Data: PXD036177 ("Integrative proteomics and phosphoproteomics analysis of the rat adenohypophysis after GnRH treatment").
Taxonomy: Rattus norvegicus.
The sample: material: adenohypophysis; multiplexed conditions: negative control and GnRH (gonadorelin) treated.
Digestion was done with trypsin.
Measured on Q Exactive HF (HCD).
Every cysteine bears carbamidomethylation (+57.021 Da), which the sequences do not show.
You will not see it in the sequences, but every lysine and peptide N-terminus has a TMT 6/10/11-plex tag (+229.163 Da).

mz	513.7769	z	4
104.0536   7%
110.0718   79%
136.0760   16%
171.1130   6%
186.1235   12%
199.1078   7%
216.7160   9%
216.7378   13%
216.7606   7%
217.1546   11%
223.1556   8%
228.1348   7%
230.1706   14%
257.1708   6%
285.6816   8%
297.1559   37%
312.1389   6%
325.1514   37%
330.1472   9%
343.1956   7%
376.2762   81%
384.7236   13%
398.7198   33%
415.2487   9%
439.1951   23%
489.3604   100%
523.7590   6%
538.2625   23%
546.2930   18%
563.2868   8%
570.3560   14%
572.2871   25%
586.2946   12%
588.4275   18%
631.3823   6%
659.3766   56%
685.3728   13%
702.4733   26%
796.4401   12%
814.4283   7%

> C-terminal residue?
Lysine, symbol K.

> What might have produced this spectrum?
GQMLHIPTMEN[+0.9840]GHK 99%

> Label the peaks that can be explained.
376.28 is y1, 257.17 is y2++, 570.36 is y3, 285.68 is y3++, 685.37 is y4, 343.20 is y4++, 814.43 is y5, 523.76 is y7++, 572.29 is y8++, 415.25 is b2, 546.29 is b3, 659.38 is b4, 796.44 is b5, 398.72 is b5++, 563.29 is y8-H2O++, 631.38 is a4, 171.11 is int PT-CO, 199.11 is int PT, 312.14 is int PTM-H2O, 330.15 is int PTM, 104.05 is imm(M), 110.07 is imm(H), 230.17 is cleaved tag

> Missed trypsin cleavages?
No site was missed.

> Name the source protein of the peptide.
Branched-chain-amino-acid aminotransferase, cytosolic (Bcat1, P54690), residues 372 to 385 (not unique: other genes encoding it, 1).